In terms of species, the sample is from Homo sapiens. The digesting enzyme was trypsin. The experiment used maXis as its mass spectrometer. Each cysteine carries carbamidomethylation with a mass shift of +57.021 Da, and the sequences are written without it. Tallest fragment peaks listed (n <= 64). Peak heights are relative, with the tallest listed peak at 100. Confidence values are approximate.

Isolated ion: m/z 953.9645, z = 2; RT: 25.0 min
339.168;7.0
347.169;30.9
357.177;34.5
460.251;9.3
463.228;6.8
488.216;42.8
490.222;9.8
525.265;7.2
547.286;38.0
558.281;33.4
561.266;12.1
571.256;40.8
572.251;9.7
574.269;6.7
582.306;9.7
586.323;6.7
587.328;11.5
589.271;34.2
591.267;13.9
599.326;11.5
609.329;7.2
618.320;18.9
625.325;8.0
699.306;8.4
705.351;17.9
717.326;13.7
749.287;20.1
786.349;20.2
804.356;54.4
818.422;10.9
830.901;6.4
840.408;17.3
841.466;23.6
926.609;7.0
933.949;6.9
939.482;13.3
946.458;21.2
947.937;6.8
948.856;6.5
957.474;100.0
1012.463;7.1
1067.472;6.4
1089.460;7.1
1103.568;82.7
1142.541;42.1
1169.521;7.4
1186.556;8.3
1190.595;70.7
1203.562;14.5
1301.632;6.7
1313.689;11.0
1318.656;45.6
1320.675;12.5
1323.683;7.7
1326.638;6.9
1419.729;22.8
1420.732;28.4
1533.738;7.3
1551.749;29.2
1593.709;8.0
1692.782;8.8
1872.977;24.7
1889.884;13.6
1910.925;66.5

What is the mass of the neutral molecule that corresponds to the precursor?
(m/z − 1.00728) × 2 = 1905.914 Da.

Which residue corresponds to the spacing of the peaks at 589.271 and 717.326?
Between the peaks lies a gap of 128.055, matching glutamine (Q), for which the residue mass is 128.059.

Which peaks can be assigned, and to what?
b3-H2O 339.168, y3 347.169, b3 357.177, y4 460.251, b4 488.216, y5 547.286, a5 561.266, b5-H2O 571.256, b5 589.271, y6 618.320, b6-H2O 699.306, y7 705.351, b6 717.326, y8 818.422, y16-H2O^2 830.901, y12 1190.595, y13-NH3 1301.632, y13 1318.656, y14 1419.729, y14+i 1420.732, y15-NH3 1533.738

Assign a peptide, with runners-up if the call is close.
1. DIQMTQTPSSLSASLGDR - 0.99

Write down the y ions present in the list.
y3, y4, y5, y6, y7, y8, y12, y13 and y14.

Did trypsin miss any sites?
No missed cleavages.